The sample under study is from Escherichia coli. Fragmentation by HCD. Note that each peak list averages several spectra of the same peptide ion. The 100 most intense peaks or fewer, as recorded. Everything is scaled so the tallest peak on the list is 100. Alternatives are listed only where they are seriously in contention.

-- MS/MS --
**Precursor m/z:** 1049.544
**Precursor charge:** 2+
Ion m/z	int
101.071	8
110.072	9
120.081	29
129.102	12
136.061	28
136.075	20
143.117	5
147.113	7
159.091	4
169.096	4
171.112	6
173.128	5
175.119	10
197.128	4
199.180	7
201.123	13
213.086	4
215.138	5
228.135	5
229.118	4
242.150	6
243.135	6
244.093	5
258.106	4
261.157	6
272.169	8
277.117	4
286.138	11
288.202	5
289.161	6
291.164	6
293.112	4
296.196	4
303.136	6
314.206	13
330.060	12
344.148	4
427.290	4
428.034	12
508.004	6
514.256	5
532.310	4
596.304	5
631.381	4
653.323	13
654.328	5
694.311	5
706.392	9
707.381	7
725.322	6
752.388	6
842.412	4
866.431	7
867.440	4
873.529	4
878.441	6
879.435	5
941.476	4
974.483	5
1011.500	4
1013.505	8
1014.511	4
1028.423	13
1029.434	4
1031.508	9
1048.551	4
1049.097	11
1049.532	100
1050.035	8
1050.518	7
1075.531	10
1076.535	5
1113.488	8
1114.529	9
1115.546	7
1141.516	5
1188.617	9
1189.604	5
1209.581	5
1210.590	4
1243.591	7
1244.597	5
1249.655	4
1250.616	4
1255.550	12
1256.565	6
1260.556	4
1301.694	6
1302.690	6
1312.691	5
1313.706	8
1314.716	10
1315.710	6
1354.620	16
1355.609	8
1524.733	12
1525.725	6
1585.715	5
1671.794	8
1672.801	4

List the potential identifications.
{"SLIIFGIVNITSDSFSDGGR": "99%"}

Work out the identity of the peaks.
| m/z | ion |
|---|---|
| 175.119 | y1 +R |
| 289.161 | y3 +GG |
| 725.322 | y7 |
| 1028.423 | y10 +TSD |
| 1141.516 | y11 +I |
| 1255.550 | y12 +N |
| 1354.620 | y13 +V |
| 1524.733 | y15 +GI |
| 1671.794 | y16 +F |
| 201.123 | b2 +SL |
| 314.206 | b3 +I |
| 427.290 | b4 +I |
| 631.381 | b6 +FG |
| 296.196 | b3-H2O |
| 173.128 | a2 |
| 1049.532 | p++ |
| 120.081 | immonium F |
| 1029.434 | y10 M+1 |
| 1050.035 | p++ M+1 |
| 1256.565 | y12 M+1 |
| 1355.609 | y13 M+1 |
| 1525.725 | y15 M+1 |
| 1672.801 | y16 M+1 |

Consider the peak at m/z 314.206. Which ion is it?
The peak at m/z 314.206 is the ion b3, which here means the first 3 residues (SLI), charge 1+.

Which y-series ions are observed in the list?
y1, y3, y7, y10, y11, y12, y13, y15 and y16.